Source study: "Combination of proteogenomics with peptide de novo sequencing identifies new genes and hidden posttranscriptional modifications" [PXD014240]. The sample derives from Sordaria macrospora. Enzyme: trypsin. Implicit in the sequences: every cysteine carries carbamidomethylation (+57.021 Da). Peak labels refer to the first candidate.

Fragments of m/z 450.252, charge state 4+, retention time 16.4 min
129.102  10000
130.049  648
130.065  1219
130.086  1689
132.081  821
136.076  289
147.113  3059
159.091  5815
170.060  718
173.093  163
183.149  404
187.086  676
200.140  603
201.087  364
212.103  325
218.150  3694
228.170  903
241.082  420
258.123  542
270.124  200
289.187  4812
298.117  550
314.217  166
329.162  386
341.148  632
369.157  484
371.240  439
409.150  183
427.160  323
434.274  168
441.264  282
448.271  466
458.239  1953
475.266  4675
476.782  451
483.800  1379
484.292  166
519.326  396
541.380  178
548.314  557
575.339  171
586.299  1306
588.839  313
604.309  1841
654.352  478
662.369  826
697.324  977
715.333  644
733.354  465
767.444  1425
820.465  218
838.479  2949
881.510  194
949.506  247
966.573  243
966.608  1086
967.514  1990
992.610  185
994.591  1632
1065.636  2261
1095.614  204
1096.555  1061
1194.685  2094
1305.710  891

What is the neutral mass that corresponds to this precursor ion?
Neutral mass = 4 × (m/z − 1.00728) = 1796.979 Da.

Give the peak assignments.
129.102 is y(1)-H2O; 130.086 is y(1)-NH3; 147.113 is y(1); 159.091 is imm. W; 173.093 is internal-AE-CO; 200.140 is y(2)-H2O; 201.087 is internal-AE; 212.103 is internal-PN; 218.150 is y(2); 228.170 is b(2); 258.123 is internal-WA; 289.187 is y(3); 314.217 is internal-KGK; 329.162 is internal-WAA; 341.148 is internal-PNE; 441.264 is b(8)^2; 458.239 is y(4)-NH3; 475.266 is y(4); 541.380 is b(5); 586.299 is y(5)-H2O; 588.839 is b(11)-H2O^2; 604.309 is y(5); 662.369 is b(12)^2; 715.333 is y(6)-H2O; 733.354 is y(6); 881.510 is b(8); 1065.636 is b(10); 1194.685 is b(11); 1305.710 is b(12)-H2O

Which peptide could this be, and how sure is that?
VKGKKPNELAEEWAAK (confident)

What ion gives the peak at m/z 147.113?
Assignment for m/z 147.113: y(1), i.e. the last residue (K), charge 1+.